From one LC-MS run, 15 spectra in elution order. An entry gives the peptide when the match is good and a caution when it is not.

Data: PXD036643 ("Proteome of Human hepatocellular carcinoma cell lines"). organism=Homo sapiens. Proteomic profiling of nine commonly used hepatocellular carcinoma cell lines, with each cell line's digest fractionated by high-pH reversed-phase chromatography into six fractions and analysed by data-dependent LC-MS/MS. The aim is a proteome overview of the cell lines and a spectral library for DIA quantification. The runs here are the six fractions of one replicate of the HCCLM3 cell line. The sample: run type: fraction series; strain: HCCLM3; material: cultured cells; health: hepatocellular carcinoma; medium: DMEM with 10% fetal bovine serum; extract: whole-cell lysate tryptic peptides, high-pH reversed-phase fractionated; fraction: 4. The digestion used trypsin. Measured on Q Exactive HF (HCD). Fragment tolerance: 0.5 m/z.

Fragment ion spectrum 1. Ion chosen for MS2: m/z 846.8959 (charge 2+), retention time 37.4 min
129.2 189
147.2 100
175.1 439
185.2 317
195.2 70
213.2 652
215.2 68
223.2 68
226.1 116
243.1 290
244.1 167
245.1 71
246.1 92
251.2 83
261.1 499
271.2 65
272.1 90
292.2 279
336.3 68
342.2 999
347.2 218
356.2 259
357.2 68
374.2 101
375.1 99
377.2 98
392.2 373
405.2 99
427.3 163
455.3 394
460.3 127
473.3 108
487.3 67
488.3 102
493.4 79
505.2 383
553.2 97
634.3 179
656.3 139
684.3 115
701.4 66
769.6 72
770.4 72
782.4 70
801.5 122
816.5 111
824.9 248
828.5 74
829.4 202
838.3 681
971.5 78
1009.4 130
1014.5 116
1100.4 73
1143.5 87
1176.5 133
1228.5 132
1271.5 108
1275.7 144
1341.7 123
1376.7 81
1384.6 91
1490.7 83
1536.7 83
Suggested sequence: PGHLQEGFGC[Carbamidomethyl]VVTNR plus a sodium ion in place of a proton (+21.982 Da), site not determined (0.90)
Protein match: SERPINE1 mRNA-binding protein 1 (SERBP1, Q8NC51)
Organism: Homo sapiens
Neutral mass: 1691.777 Da
Peak annotations: 175.1 is y1, 271.2 is y2-H2O, 272.1 is y2-NH3, 292.2 is b3, 377.2 is a4, 405.2 is b4, 473.3 is b9²⁺, 505.2 is y9²⁺ or a5, 553.2 is b10²⁺, 656.3 is a6, 684.3 is b6, 701.4 is y12²⁺, 838.3 is precursor-H2O²⁺, 1009.4 is y9, 1143.5 is y10-NH3, 1176.5 is a11, 1271.5 is y11-NH3, 1376.7 is a13, 1384.6 is y12-NH3, 1490.7 is a14

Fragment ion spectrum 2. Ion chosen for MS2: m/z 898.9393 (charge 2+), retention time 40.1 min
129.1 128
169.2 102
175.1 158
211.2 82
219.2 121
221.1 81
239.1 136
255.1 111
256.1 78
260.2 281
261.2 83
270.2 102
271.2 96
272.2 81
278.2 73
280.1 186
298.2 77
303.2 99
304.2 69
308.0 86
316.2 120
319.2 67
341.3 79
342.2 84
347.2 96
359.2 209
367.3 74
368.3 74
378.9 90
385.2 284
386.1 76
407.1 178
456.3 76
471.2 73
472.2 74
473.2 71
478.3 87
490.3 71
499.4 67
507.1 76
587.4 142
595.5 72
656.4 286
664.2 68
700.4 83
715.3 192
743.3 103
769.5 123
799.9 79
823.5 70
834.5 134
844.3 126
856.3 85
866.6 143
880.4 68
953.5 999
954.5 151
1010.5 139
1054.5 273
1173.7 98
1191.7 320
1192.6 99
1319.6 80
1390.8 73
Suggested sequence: VC[Carbamidomethyl]FAQHTPSLPAESPR (0.99)
Monoisotopic mass: 1795.8676 Da
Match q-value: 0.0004
Protein match: H(+)/Cl(-) exchange transporter 3 (CLCN3, P51790)
Organism: Homo sapiens
Neutral mass: 1795.864 Da
Order not shown by the fragments: V1-C2, P8-L10, P11-E13
Peak annotations: 175.1 is y1, 255.1 is y2-NH3, 260.2 is b2, 272.2 is y2, 341.3 is y3-H2O, 342.2 is y3-NH3, 359.2 is y3, 407.1 is b3, 478.3 is b4, 587.4 is y11-H2O²⁺, 656.4 is y6, 715.3 is a6, 743.3 is b6, 769.5 is y7 or y14²⁺, 844.3 is b7, 953.5 is y9, 954.5 is y9 isotope, 1010.5 is b9-H2O, 1054.5 is y10, 1173.7 is y11-H2O, 1191.7 is y11, 1192.6 is y11 isotope, 1319.6 is y12, 1390.8 is y13

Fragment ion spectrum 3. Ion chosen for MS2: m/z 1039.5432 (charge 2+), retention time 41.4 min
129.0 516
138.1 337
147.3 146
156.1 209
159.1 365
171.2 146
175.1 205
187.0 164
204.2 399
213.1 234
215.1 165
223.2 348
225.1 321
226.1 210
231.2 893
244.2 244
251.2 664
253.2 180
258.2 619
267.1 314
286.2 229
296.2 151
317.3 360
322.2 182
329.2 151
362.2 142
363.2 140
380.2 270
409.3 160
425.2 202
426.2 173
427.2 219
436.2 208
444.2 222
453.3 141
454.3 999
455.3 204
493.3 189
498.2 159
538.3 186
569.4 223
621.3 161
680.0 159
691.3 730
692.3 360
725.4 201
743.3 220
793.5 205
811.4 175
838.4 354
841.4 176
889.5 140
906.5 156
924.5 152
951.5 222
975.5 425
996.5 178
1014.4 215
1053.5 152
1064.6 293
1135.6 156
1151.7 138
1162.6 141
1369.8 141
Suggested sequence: SAVADKHELLSLASSN[Deamidated]HLGK (0.98)
Monoisotopic mass: 2077.0804 Da
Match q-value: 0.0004
Protein match: Eukaryotic translation initiation factor 3 subunit H (EIF3H, O15372)
Organism: Homo sapiens
Neutral mass: 2077.072 Da
Order not shown by the fragments: S1-A2, K6-H7, L12-A13
Peak annotations: 129.0 is y1-H2O, 147.3 is y1, 159.1 is b2, 187.0 is y2-NH3, 204.2 is y2, 258.2 is b3, 317.3 is y3, 329.2 is b4, 436.2 is y4-H2O, 444.2 is b5, 454.3 is y4, 455.3 is y4 isotope, 569.4 is y5, 691.3 is b7-H2O, 692.3 is b7-H2O isotope, 725.4 is y7-H2O, 743.3 is y7, 838.4 is b8, 951.5 is b9, 1014.4 is y10, 1064.6 is b10, 1151.7 is b11, 1369.8 is y13

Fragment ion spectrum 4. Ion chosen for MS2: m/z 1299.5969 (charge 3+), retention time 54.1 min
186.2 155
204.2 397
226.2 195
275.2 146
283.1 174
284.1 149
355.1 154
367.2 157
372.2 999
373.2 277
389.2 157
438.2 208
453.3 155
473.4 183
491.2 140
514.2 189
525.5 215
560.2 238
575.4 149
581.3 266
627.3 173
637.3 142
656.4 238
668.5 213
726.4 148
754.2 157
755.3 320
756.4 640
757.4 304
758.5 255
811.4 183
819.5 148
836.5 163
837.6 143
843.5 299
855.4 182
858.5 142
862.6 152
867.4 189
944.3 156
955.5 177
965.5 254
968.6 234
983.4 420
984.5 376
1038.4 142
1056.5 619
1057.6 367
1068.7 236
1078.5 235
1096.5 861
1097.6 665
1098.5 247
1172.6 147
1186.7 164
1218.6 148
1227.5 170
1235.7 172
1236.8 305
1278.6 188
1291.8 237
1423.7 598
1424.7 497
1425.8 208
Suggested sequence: KTHLC[Carbamidomethyl]DVEIPGQGPMC[Carbamidomethyl]ESN[Deamidated]STMPGPSLESPVSTPAGK (0.45); else KTHLC[Carbamidomethyl]DVEIPGQGPMC[Carbamidomethyl]ESNSTMPGPSLESPVSTPAGK via the M+1 peak (0.30); else KTHLC[Carbamidomethyl]DVEIPGQ[Deamidated]GPMC[Carbamidomethyl]ESNSTMPGPSLESPVSTPAGK (0.15)
Protein match: Deaminated glutathione amidase (NIT1, Q86X76)
Organism: Homo sapiens
Neutral mass: 3895.769 Da
Peak annotations for the first candidate: 204.2 is y2, 275.2 is y3, 367.2 is b3, 372.2 is y4, 373.2 is y4 isotope, 473.4 is y5, 560.2 is y6, 755.3 is b6, 756.4 is y8, 757.4 is y8 isotope, 836.5 is b7-H2O, 843.5 is y9, 955.5 is y10-NH3 or a8, 965.5 is b8-H2O, 983.4 is b8, 1096.5 is b9, 1097.6 is b9 isotope, 1172.6 is y12, 1423.7 is y15, 1424.7 is y15 isotope

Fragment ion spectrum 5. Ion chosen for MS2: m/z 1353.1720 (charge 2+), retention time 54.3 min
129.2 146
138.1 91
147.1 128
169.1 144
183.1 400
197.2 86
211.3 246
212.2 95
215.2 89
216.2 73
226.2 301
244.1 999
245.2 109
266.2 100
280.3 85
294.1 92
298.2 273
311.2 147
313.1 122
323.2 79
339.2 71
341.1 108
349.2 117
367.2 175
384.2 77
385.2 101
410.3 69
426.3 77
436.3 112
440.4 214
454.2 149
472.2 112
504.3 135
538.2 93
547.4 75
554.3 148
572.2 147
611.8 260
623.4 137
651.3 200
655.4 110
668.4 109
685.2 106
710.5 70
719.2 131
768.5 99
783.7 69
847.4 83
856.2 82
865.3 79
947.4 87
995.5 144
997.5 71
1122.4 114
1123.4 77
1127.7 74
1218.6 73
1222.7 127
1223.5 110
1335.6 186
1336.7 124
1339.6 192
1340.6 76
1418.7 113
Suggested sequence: GSVPLSSSPPATHFPDETEITNPVPK via the M+1 peak (0.99)
Monoisotopic mass: 2703.3392 Da
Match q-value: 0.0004
Protein match: DNA topoisomerase 2-alpha (TOP2A, P11388)
Organism: Homo sapiens
Neutral mass: 2704.329 Da (M+1 peak)
Order not shown by the fragments: G1-P4, P10-H13, P15-E19, P23-P25
Peak annotations: 147.1 is y1, 226.2 is y2-H2O or b3-H2O, 244.1 is y2 or b3, 313.1 is a4, 323.2 is b4-H2O, 341.1 is b4, 426.3 is a5, 436.3 is b5-H2O, 440.4 is y4, 454.2 is b5, 554.3 is y5, 655.4 is y6, 768.5 is y7, 947.4 is y17²⁺, 995.5 is y18²⁺, 1218.6 is b13, 1339.6 is y12, 1340.6 is y12 isotope

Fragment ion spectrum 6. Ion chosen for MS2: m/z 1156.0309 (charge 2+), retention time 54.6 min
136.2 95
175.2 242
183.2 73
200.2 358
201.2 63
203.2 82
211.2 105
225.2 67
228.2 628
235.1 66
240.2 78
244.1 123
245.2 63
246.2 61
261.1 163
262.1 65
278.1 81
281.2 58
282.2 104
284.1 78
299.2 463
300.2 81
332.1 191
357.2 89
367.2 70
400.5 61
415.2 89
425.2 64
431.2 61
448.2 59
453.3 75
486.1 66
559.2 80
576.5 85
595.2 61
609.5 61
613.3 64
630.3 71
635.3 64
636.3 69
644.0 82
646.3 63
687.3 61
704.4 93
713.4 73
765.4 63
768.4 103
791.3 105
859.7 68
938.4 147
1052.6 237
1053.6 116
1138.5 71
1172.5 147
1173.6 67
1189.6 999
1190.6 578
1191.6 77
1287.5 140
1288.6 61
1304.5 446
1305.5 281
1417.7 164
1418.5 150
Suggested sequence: NLAMEATYIN[Deamidated]HNFSQQC[Carbamidomethyl]LR (0.90); else NLAMEATYINHN[Deamidated]FSQQC[Carbamidomethyl]LR (0.05)
Monoisotopic mass: 2310.0521 Da
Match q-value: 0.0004
Protein match: Eukaryotic translation initiation factor 3 subunit D (EIF3D, O15371)
Organism: Homo sapiens
Neutral mass: 2310.047 Da
Order not shown by the fragments: N1-L2, M4-E5, T7-Y8, C17-L18
Peak annotations for the first candidate: 136.2 is Y immonium, 175.2 is y1, 200.2 is a2, 211.2 is b2-NH3, 228.2 is b2, 281.2 is b3-H2O, 282.2 is b3-NH3, 299.2 is b3, 431.2 is y3-NH3, 448.2 is y3, 559.2 is b5, 576.5 is y4, 595.2 is y9²⁺, 613.3 is b6-NH3, 630.3 is b6, 644.0 is y10-H2O²⁺, 704.4 is y5, 713.4 is b7-H2O, 791.3 is y6, 938.4 is y7, 1052.6 is y8, 1053.6 is y8 isotope, 1172.5 is y9-NH3, 1173.6 is y9-NH3 isotope, 1189.6 is y9, 1190.6 is y9 isotope, 1287.5 is y10-NH3, 1288.6 is y10-NH3 isotope, 1304.5 is y10, 1305.5 is y10 isotope, 1417.7 is y11, 1418.5 is y11 isotope

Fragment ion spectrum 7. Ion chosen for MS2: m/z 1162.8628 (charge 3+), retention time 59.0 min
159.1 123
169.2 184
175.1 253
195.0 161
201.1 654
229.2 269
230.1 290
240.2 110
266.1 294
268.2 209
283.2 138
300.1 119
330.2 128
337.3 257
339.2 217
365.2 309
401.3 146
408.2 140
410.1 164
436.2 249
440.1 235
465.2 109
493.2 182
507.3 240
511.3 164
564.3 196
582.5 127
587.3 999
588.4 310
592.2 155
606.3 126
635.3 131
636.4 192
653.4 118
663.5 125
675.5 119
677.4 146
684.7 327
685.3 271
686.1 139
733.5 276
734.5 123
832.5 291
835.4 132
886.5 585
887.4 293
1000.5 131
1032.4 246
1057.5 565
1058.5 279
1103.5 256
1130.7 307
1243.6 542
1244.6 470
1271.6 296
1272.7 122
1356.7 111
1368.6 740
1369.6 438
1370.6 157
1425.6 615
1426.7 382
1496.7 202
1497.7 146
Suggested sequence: DITQATNSHFTHGEMQDQSIWGNPSDGELIR via the M+2 peak (0.85)
Monoisotopic mass: 3483.5750 Da
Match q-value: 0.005
Protein match: MyoD family inhibitor domain-containing protein (MDFIC, Q9P1T7)
Organism: Homo sapiens
Neutral mass: 3485.567 Da (M+2 peak)
Order not shown by the fragments: D1-I2, Q4-H12, G13-S19, P24-D26, G27-E28
Peak annotations: 159.1 is W immonium, 175.1 is y1, 201.1 is a2, 229.2 is b2, 330.2 is b3, 401.3 is y3, 511.3 is b5-H2O, 587.3 is y5, 588.4 is y5 isotope, 677.4 is b12²⁺, 886.5 is y8, 887.4 is y8 isotope, 1000.5 is y9, 1057.5 is y10, 1058.5 is y10 isotope, 1243.6 is y11, 1244.6 is y11 isotope, 1356.7 is y12

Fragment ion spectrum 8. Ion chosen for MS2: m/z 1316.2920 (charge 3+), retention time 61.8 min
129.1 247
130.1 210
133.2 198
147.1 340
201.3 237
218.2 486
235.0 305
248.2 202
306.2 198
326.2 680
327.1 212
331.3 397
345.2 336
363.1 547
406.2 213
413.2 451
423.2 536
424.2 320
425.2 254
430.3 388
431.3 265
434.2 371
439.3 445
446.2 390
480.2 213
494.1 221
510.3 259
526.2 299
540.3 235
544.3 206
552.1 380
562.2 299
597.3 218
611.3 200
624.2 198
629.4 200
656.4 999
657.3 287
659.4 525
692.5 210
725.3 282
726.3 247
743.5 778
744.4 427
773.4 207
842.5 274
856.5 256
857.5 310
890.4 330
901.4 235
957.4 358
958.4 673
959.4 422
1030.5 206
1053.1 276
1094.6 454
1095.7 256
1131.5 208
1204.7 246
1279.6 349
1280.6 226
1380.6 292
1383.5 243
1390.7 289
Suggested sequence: C[Carbamidomethyl]SDAAGYPHATHDLEGPPLDAYSIQGQHTISPLDLAK via the M+1 peak (0.90)
Monoisotopic mass: 3944.8639 Da
Protein match: Poly(rC)-binding protein 1 (PCBP1, Q15365)
Organism: Homo sapiens
Neutral mass: 3945.854 Da (M+1 peak)
Order not shown by the fragments: C1-S2, A5-G6, P8-H9, H12-D13, L14-P17, P18-D20, A21-Q25, G26-Q27, P32-L33
Peak annotations: 129.1 is y1-H2O, 147.1 is y1, 218.2 is y2, 248.2 is b2, 331.3 is y3, 345.2 is b3-H2O, 363.1 is b3, 434.2 is b4, 446.2 is y4, 480.2 is b9²⁺, 562.2 is b6, 656.4 is y6, 657.3 is y6 isotope, 692.5 is b13²⁺, 725.3 is b7, 743.5 is y7, 744.4 is y7 isotope, 856.5 is y8, 890.4 is b17²⁺, 957.4 is y9, 1030.5 is b10, 1053.1 is b20²⁺, 1094.6 is y10, 1095.7 is y10 isotope, 1131.5 is b11, 1204.7 is y11-H2O or b23-H2O²⁺, 1279.6 is y12, 1280.6 is y12 isotope, 1383.5 is b13, 1390.7 is y13-NH3

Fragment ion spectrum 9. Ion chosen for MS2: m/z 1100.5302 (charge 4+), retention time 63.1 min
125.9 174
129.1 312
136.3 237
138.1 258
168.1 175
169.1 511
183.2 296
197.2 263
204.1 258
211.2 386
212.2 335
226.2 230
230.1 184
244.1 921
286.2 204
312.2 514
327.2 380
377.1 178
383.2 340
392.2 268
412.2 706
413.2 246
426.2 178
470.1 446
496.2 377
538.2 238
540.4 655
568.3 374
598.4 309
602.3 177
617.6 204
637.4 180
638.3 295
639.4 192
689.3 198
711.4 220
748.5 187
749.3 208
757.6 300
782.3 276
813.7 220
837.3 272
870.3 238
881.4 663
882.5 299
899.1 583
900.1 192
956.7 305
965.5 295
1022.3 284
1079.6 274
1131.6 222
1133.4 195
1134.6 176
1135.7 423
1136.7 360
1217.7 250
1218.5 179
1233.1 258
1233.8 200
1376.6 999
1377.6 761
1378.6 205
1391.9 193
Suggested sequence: IPVDASKPNPNDVEFDNLYLDMN[Deamidated]GIIHPC[Carbamidomethyl]THPEDKPAPK (0.80)
Neutral mass: 4398.092 Da
Peak annotations: 129.1 is y1-H2O, 211.2 is b2, 226.2 is y2-H2O, 244.1 is y2, 412.2 is y4, 413.2 is y4 isotope, 496.2 is b5, 540.4 is y5, 637.4 is y6-H2O, 638.3 is y6-NH3, 711.4 is b7, 757.6 is y13²⁺ or y20³⁺, 870.3 is y15²⁺ or b16²⁺, 881.4 is y8, 882.5 is y8 isotope, 899.1 is y16²⁺, 956.7 is y17²⁺, 1079.6 is y19²⁺, 1135.7 is y20²⁺, 1217.7 is y21²⁺, 1376.6 is y12, 1377.6 is y12 isotope

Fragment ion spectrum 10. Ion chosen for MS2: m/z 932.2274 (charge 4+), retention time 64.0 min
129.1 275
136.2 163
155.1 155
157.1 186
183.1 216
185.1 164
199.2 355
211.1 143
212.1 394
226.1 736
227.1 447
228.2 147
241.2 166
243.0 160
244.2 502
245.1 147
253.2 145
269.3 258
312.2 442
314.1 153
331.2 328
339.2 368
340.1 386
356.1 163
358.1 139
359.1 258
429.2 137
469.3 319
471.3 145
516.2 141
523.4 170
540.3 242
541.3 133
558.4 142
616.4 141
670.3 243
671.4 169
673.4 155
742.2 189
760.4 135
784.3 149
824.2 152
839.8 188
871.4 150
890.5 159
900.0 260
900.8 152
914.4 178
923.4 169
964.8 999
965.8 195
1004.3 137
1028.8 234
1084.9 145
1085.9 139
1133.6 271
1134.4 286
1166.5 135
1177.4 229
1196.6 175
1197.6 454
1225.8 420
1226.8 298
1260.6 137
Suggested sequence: LLEDSDSEDEAAPSPLQPALRPNPTAILDEAPKPK via the M+1 peak (0.98)
Monoisotopic mass: 3723.8843 Da
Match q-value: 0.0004
Protein match: Splicing factor YJU2 (YJU2, Q9BW85)
Organism: Homo sapiens
Neutral mass: 3724.880 Da (M+1 peak)
Order not shown by the fragments: L1-E3, E8-D9, E10-A12, S14-L16, P18-P22, N23-L28, D29-E30, P32-K33, P34-K35
Peak annotations: 129.1 is y1-H2O, 199.2 is a2, 226.1 is y2-H2O, 244.2 is y2, 356.1 is b3, 469.3 is y4, 471.3 is b4, 523.4 is y5-NH3, 540.3 is y5, 558.4 is b5, 673.4 is b6, 760.4 is b7, 784.3 is y7, 871.4 is b8-H2O, 890.5 is b17-H2O²⁺, 964.8 is y18²⁺, 1004.3 is b9, 1028.8 is y19²⁺, 1133.6 is b10 or y21²⁺, 1166.5 is b22²⁺, 1177.4 is y22²⁺, 1225.8 is y23²⁺

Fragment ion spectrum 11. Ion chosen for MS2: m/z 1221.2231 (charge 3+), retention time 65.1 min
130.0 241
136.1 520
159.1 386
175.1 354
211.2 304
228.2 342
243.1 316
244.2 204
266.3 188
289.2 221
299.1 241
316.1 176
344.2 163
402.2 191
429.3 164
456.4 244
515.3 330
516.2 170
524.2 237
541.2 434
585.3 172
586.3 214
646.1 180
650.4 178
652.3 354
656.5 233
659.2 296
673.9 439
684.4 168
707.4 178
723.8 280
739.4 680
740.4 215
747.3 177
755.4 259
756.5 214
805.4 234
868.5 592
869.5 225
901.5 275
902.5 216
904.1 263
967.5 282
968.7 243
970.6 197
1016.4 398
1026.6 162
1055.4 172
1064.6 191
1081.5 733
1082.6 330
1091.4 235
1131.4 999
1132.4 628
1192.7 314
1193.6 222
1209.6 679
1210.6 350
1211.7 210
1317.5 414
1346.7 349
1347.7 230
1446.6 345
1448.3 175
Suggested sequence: ARPSETGSDDDWEYLLNSDYHQNVESHLLNR via the M+1 peak (0.99)
Monoisotopic mass: 3659.6513 Da
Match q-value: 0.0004
Protein match: Anaphase-promoting complex subunit 1 (ANAPC1, Q9H1A4)
Organism: Homo sapiens
Neutral mass: 3660.647 Da (M+1 peak)
Order not shown by the fragments: A1-R2, P3-E5, T6-D9, L15-D19
Peak annotations: 136.1 is Y immonium, 159.1 is W immonium, 175.1 is y1, 211.2 is b2-NH3, 228.2 is b2, 289.2 is y2, 402.2 is y3, 515.3 is y4, 524.2 is b5-NH3, 541.2 is b5, 652.3 is y5, 659.2 is b12²⁺, 673.9 is y11²⁺, 723.8 is b13²⁺, 739.4 is y6, 740.4 is y6 isotope, 755.4 is y12²⁺, 805.4 is b14²⁺, 868.5 is y7, 869.5 is y7 isotope, 901.5 is b9, 967.5 is y8, 1016.4 is b10, 1026.6 is y17²⁺, 1064.6 is y9-NH3, 1081.5 is y9, 1082.6 is y9 isotope, 1131.4 is b11, 1132.4 is b11 isotope, 1209.6 is y10, 1210.6 is y10 isotope, 1317.5 is b12, 1346.7 is y11, 1446.6 is b13

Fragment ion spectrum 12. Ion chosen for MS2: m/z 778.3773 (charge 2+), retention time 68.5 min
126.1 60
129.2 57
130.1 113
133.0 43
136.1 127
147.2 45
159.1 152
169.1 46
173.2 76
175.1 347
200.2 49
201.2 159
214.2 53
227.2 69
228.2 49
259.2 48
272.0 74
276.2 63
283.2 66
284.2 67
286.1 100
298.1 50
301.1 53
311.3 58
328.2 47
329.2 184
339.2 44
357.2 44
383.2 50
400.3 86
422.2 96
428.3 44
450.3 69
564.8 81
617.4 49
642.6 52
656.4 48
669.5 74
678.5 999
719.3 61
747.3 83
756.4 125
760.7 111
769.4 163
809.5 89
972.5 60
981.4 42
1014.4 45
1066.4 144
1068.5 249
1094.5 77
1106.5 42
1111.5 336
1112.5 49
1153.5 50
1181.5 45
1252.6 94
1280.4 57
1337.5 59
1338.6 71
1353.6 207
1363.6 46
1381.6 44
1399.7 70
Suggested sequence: AEAGVPAEFSIWTR, carrying a sodium ion in place of a proton (+21.982 Da) at an undetermined site (0.90)
Protein match: Filamin-A (FLNA, P21333)
Organism: Homo sapiens
Neutral mass: 1554.740 Da
Peak annotations: 159.1 is W immonium, 173.2 is a2, 175.1 is y1, 201.2 is b2, 259.2 is y2-NH3, 272.0 is b3, 276.2 is y2, 301.1 is a4, 311.3 is b4-H2O, 329.2 is b4, 400.3 is a5, 428.3 is b5, 564.8 is y9²⁺, 678.5 is y12²⁺, 719.3 is a8, 747.3 is b8, 769.4 is precursor-H2O²⁺, 809.5 is y6, 981.4 is b10, 1014.4 is y8-NH3, 1066.4 is a11, 1094.5 is b11, 1111.5 is y9-NH3, 1112.5 is y9-NH3 isotope, 1252.6 is a12, 1338.6 is y12-NH3, 1353.6 is a13, 1363.6 is b13-H2O, 1381.6 is b13

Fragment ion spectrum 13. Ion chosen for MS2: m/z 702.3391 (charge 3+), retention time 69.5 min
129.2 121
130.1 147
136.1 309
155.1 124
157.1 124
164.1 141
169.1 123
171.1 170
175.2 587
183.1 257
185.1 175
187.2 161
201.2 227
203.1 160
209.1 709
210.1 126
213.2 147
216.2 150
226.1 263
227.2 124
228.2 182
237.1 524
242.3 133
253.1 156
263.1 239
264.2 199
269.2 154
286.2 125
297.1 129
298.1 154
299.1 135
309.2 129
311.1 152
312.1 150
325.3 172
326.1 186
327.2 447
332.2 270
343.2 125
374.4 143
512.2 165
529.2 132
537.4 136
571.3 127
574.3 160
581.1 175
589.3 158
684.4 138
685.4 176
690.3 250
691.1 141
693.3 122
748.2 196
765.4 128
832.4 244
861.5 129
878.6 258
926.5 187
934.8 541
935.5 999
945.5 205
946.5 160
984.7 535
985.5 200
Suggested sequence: HVINFDLPSDIEEYVHR, carrying a sodium ion in place of a proton (+21.982 Da) at an undetermined site (0.90)
Neutral mass: 2103.995 Da
Peak annotations: 136.1 is Y immonium, 175.2 is y1, 209.1 is a2, 237.1 is b2, 312.1 is y2, 332.2 is b3-H2O, 574.3 is y4, 581.1 is b10²⁺, 748.2 is b6 or y12²⁺, 832.4 is y6, 878.6 is y14²⁺, 934.8 is y15²⁺, 945.5 is y7, 984.7 is y16²⁺

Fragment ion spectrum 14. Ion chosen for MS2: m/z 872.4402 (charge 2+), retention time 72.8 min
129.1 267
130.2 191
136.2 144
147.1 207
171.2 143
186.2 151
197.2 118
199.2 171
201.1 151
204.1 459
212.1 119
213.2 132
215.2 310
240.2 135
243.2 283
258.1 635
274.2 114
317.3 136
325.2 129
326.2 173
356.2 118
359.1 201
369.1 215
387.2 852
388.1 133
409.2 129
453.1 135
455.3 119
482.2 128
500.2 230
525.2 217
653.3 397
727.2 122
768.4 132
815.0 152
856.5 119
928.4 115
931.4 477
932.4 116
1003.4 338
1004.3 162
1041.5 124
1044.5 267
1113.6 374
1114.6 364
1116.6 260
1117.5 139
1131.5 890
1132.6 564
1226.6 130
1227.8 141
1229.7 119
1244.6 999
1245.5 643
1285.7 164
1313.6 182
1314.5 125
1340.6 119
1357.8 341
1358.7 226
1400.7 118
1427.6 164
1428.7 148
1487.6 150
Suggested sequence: SGIEILSLYDAENLGK and a sodium ion in place of a proton (+21.982 Da), position not fixed by the fragments (0.90)
Protein match: Long-chain-fatty-acid--CoA ligase 5 (ACSL5, Q9ULC5)
Organism: Homo sapiens
Neutral mass: 1742.866 Da
Peak annotations: 129.1 is y1-H2O, 136.2 is Y immonium, 147.1 is y1, 186.2 is y2-H2O, 204.1 is y2, 240.2 is b3-H2O, 258.1 is b3, 317.3 is y3, 359.1 is a4, 369.1 is b4-H2O, 387.2 is b4, 388.1 is b4 isotope, 482.2 is b5-H2O, 500.2 is b5, 768.4 is y7, 931.4 is y8, 932.4 is y8 isotope, 1044.5 is y9, 1113.6 is b10, 1131.5 is y10, 1132.6 is y10 isotope, 1226.6 is y11-H2O, 1244.6 is y11, 1245.5 is y11 isotope, 1313.6 is b12, 1314.5 is b12 isotope, 1340.6 is y12-NH3, 1357.8 is y12, 1358.7 is y12 isotope, 1427.6 is b13, 1428.7 is b13 isotope

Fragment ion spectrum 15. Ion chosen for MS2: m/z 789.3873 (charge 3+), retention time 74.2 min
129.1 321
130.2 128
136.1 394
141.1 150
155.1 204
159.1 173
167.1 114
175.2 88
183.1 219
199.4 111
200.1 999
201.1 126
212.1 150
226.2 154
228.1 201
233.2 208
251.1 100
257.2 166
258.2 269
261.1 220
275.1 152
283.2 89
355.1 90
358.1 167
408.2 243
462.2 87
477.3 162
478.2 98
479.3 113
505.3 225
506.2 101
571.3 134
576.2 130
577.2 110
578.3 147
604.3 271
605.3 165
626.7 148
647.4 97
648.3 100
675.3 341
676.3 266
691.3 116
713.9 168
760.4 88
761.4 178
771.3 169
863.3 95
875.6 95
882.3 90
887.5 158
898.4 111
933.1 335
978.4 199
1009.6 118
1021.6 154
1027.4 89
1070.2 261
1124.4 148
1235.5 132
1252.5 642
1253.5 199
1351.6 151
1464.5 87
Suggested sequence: NIPPYFVALVPQEEELDDQK with a sodium ion in place of a proton (+21.982 Da); the site is not settled (0.90)
Protein match: X-ray repair cross-complementing protein 6 (XRCC6, P12956)
Organism: Homo sapiens
Neutral mass: 2365.140 Da
Peak annotations: 129.1 is y1-H2O, 136.1 is Y immonium, 200.1 is a2, 228.1 is b2, 257.2 is y2-H2O, 258.2 is y2-NH3, 275.1 is y2, 505.3 is y4, 506.2 is y4 isotope, 578.3 is y9²⁺, 626.7 is y10²⁺, 898.4 is y7, 1021.6 is y17²⁺, 1027.4 is y8, 1070.2 is y18²⁺, 1252.5 is y10, 1253.5 is y10 isotope, 1351.6 is y11, 1464.5 is y12